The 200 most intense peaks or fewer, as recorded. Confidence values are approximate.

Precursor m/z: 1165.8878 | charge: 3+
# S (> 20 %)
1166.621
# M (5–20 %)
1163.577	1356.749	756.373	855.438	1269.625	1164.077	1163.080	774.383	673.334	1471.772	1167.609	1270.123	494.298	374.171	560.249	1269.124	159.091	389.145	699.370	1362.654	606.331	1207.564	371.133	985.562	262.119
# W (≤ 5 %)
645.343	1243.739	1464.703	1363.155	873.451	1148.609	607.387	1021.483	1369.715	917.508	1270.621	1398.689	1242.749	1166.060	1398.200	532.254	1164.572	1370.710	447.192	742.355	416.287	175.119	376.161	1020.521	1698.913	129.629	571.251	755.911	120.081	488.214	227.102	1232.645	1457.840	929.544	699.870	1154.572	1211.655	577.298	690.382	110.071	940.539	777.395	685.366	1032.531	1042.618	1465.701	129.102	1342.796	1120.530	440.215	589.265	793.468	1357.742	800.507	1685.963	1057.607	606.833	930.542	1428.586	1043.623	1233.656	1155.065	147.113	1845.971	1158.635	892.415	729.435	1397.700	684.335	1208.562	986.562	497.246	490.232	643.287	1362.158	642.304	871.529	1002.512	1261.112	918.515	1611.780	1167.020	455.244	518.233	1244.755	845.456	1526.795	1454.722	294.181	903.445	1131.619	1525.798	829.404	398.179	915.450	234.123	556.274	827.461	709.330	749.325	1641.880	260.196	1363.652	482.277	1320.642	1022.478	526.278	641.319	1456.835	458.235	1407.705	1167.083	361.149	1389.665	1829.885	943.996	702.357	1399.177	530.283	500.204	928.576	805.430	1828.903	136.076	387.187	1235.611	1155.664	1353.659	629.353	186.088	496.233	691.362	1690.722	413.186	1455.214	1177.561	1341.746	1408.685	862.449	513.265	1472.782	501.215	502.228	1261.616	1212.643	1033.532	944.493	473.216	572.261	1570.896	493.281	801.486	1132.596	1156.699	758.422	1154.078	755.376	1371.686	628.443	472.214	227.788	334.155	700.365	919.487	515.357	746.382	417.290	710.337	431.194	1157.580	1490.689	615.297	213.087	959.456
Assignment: GTLDAMLAGEPDPWNVSSEGVHTVDQVLSEVSR (0.90)
PTMs: none
Mass error: -5.9 ppm
Matched intensity: 25%
Protein's organism: Mus musculus
Measured neutral mass: 3494.642 Da
Peak identities: 1163.577 is y21++ M+1 | 1269.625 is y23++ M+1 | 1164.077 is y21++ M+2 | 1163.080 is y21++ | 1270.123 is y23++ M+2 | 1269.124 is y23++ | 159.091 is Imm-W | 1362.654 is y25++ M+1 | 1363.155 is y25++ M+2 | 1369.715 is y12 | 917.508 is y8 | 1270.621 is y23++ M+3 | 1398.200 is y26++ M+1 | 1164.572 is y21++ M+3 | 1370.710 is y12 M+1 | 175.119 is y1 | 571.251 is b6-H2O | 1232.645 is y11 | 1154.572 is y21-NH3++ | 577.298 is y5 | 690.382 is y6 | 110.071 is Imm-H | 685.366 is y12++ | 1032.531 is y9 | 440.215 is b5-H2O | 589.265 is b6 | 1233.656 is y11 M+1 | 1155.065 is y21-NH3++ M+1 | 1397.700 is y26++ | 684.335 is b7-H2O | 1362.158 is y25++ | 918.515 is y8 M+1 | 1526.795 is y14 M+1 | 1131.619 is y10 | 1525.798 is y14 | 1363.652 is y25++ M+3 | 458.235 is b5 | 702.357 is b7 | 1828.903 is y17 | 387.187 is b4 | 1353.659 is y25-NH3++ | 862.449 is y16-H2O++ | 1033.532 is y9 M+1 | 1154.078 is y21-H2O++ | 755.376 is b8-H2O | 959.456 is b10

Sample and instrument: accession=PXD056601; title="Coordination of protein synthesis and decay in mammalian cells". The analysed material came from Mus musculus. Peptides were generated by digestion with trypsin. The fragmentation method was HCD, and the measurements were made on Orbitrap Exploris 480.